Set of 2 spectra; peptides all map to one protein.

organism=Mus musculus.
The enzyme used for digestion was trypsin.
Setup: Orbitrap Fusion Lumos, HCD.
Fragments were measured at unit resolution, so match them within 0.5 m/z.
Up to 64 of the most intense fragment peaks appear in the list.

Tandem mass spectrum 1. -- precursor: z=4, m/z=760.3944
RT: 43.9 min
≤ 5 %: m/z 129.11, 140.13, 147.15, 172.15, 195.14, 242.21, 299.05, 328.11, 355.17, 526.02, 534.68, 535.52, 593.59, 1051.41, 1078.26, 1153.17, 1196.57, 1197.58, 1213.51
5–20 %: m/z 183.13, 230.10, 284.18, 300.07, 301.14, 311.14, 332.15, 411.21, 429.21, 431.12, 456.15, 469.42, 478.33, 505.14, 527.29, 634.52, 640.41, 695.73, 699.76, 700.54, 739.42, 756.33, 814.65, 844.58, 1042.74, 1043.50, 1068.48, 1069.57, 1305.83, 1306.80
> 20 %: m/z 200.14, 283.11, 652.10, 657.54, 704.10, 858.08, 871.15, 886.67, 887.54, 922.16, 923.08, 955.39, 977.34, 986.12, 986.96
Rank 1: AQTQPDDQAIQAGSTQGLQEGVLVRDGKK
Estimated confidence: 99%
Alternatives: none close
Interpreted peaks: y19²⁺ (986.12), y17²⁺ (886.67), y18²⁺ (922.16), y25³⁺ (871.15), y19-H2O²⁺ or y19-NH3²⁺ (977.34), b3-H2O (283.11), b9 (955.39), b2 (200.14), y16²⁺ (858.08), b4 (429.21), y15²⁺ (814.65), y20²⁺ (1042.74), b7 (756.33), b9²⁺ (478.33), y25²⁺ (1305.83), b7-NH3 (739.42), b2-NH3 (183.13), b4-H2O (411.21), b10 (1068.48), y3 (332.15), b3 (301.14), b10 iso1 (1069.57), y21²⁺ (1078.26), b10-NH3 (1051.41), y1 (147.15), y1-H2O (129.11), a2 (172.15), b11 (1196.57), b11 iso1 (1197.58)

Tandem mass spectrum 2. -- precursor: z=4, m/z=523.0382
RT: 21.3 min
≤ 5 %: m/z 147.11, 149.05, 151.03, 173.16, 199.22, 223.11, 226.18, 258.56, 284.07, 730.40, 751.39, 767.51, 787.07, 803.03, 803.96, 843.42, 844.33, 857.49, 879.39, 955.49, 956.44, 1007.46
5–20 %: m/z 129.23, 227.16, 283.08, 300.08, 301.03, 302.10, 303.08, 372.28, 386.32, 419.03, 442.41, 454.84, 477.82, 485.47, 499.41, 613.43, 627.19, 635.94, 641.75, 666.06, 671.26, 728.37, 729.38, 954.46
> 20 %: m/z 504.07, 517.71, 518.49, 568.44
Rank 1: KQKPPEAEVQPEDGALPKK
Estimated confidence: 99%
Alternatives: none close
Interpreted peaks: prec-H2O⁴⁺ (518.49), b10²⁺ (568.44), b9²⁺ (504.07), y7 (728.37), y9²⁺ (477.82), y3 (372.28), y4 (485.47), y6 (613.43), b8²⁺ or b12³⁺ (454.84), y7 iso1 (729.38), y9 (954.46), y1 (147.11), y9 iso1 (955.49), b14²⁺ (767.51), b15²⁺ (803.03), y8 (857.49), b9 (1007.46)

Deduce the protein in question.
A-kinase anchor protein 5 (Akap5, D3YVF0).

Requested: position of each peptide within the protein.
KQKPPEAEVQPEDGALPKK (95-113), AQTQPDDQAIQAGSTQGLQEGVLVRDGKK (158-186).

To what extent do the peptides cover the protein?
48 out of 745 residues (6%).